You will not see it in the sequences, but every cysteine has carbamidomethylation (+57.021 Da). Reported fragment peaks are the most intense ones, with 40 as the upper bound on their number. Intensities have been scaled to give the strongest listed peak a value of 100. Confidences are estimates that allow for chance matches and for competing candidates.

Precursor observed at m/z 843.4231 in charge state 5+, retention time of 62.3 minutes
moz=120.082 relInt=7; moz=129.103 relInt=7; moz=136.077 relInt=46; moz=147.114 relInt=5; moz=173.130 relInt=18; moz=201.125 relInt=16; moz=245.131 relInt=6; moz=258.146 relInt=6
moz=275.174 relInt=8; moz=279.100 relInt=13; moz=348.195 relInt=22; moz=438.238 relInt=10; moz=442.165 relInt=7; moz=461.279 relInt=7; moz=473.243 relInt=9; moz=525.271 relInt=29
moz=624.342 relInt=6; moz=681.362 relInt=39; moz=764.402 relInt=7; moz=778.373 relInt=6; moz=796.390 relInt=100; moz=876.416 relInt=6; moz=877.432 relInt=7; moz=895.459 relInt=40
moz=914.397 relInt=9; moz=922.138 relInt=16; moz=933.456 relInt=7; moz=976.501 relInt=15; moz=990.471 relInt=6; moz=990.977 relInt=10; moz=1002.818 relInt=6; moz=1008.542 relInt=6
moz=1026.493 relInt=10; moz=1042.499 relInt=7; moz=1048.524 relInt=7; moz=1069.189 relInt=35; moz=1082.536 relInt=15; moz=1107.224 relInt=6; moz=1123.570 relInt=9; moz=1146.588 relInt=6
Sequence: SIFIFDEM(ox)DKMHAGLIDAIKPFLDYYDLVDGVSYQK
Match probability: 0.50
Also possible: SIFIFDEMDKM(ox)HAGLIDAIKPFLDYYDLVDGVSYQK 0.45
The doubt is over which residue is modified.
Precursor neutral mass: 4212.079 Da
Labelled peaks, assuming the first: y7 at 796.390; immonium Y at 136.077; y8 at 895.459; y6 at 681.362; b27+++ at 1069.189; y4 at 525.271; b3 at 348.195; a2 at 173.130; b2 at 201.125; b24+++ at 922.138; b19++ at 1082.536; internal-DY at 279.100; y3 at 438.238; b17++ isotope at 990.977; y10 at 1123.570; internal-PFLD at 473.243; y2 at 275.174; immonium F at 120.082; internal-DYY at 442.165; y1-H2O at 129.103; b4 at 461.279; b20++ at 1146.588; y9 at 1008.542; b15++ at 876.416; internal-PF at 245.131; b17++ at 990.471; y5 at 624.342; y2-NH3 at 258.146; y7-H2O at 778.373; y1 at 147.114

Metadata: Sample source (organism): Homo sapiens. Digestion was done with trypsin. Fragmentation mode: HCD.